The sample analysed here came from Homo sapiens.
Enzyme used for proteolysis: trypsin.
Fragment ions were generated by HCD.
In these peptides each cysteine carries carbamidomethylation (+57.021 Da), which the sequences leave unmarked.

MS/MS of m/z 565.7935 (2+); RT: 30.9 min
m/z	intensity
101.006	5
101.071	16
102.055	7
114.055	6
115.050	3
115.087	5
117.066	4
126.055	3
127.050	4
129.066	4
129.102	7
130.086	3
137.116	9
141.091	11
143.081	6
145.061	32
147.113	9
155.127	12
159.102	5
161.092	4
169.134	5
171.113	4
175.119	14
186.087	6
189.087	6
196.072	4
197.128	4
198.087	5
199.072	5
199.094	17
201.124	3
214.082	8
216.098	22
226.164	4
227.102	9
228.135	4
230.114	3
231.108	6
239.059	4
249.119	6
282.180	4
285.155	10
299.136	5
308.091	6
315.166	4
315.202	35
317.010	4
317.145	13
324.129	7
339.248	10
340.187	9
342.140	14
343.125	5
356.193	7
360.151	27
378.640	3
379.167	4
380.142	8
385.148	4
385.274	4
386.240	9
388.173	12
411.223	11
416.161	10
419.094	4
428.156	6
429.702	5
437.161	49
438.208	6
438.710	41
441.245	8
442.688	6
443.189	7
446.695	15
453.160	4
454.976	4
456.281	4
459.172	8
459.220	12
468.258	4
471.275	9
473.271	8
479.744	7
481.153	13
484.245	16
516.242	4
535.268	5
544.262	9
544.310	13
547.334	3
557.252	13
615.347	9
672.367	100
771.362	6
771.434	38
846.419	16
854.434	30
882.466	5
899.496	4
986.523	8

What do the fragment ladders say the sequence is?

The precursor has m/z 565.7935 and charge 2+, which gives a neutral mass of 1129.572 Da.

From a start of water plus a proton (19.018), the y ions read from the C-terminal end:
y1 147.113: +128.095 = K
y3 315.202: +168.089 = maybe A + P; order not shown
y4 386.240: +71.038 = A
y5 473.271: +87.031 = S
y6 544.310: +71.039 = A
y7 615.347: +71.037 = A
y8 672.367: +57.020 = G
y9 771.434: +99.067 = V
y10 899.496: +128.062 = Q
y11 986.523: +87.027 = S
The last y ion falls 144.06 short of MH+, which corresponds to maybe G + S; order not shown

b ladder as read from the N-terminus, with a proton (1.007) as the base:
b? 145.061: +144.054 = maybe G + S; order not shown
b? 360.151: +215.090 = maybe N + T, or Q + S; order not shown
b? 459.220: +99.069 = V
b? 516.242: +57.022 = G

So far the sequence reads [144.054]SQVGAASA[168.089]K, with masses in place of the unread parts.

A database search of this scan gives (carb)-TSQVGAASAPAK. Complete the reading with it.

144.054 = (carb)-T (calculated 144.053)
168.089 = PA (calculated 168.090)
Calculated mass 1129.573 Da; observed 1129.572 Da.

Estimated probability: 99%
Peak labels:
101.071 → Imm-Q
117.066 → a1+
129.102 → y1-H2O+
130.086 → y1-NH3+
145.061 → b1+
147.113 → y1+
201.124 → y2-NH3+
214.082 → b2-H2O+
228.135 → int VGA
230.114 → int AAS
285.155 → int QVG
315.166 → int SQV
315.202 → y3+
342.140 → b3-H2O+
343.125 → b3-NH3+
356.193 → int QVGA
360.151 → b3+
386.240 → y4+
441.245 → y10-H2O++
459.220 → b4+
473.271 → y5+
516.242 → b5+
544.310 → y6+
615.347 → y7+
672.367 → y8+
771.434 → y9+
882.466 → y10-NH3+
899.496 → y10+
986.523 → y11+